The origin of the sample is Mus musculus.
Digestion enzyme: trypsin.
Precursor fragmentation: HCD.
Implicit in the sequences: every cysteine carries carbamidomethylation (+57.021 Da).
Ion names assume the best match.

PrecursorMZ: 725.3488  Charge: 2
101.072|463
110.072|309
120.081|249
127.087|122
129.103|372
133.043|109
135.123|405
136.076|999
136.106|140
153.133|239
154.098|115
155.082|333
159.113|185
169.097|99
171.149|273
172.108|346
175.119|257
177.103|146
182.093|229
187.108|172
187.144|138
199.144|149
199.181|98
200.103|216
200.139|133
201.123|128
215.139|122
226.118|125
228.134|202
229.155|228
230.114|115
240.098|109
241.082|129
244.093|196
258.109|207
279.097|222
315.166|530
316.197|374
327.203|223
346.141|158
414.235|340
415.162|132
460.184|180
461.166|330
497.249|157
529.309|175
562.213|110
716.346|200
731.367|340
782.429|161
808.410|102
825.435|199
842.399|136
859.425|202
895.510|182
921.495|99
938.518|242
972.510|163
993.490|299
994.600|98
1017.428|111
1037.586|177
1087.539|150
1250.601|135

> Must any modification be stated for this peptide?
Yes. What should be reported: a heavy SILAC label on K12.

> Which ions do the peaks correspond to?
y1 +K(+6) at 153.133; y2 +Y at 316.197; y4 +NV at 529.309; y6 +SD at 731.367; y7 +Q at 859.425; y8 +L at 972.510; y9 +D at 1087.539; y10 +Y at 1250.601; b2 +QA at 200.103; y1-H2O at 135.123; y1-NH3 at 136.106; y7-NH3 at 842.399; b2-H2O at 182.093; b3-NH3 at 346.141; b4-H2O at 460.184; b4-NH3 at 461.166; b9-H2O at 1017.428; a1 at 101.072; a2 at 172.108; p-H2O^2 at 716.346; Imm-Y at 136.076

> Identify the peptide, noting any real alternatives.
QAYDLQSDNVYK(+6) (prob. 0.99)

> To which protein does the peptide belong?
Nebulin (Neb, A0A571BF58), residues 2640 to 2651.

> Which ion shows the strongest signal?
mz=136.076; ion=Imm-Y; description=the immonium ion of tyrosine

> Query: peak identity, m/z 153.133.
m/z 153.133 corresponds to y1, i.e. the last residue (K), charge 1+.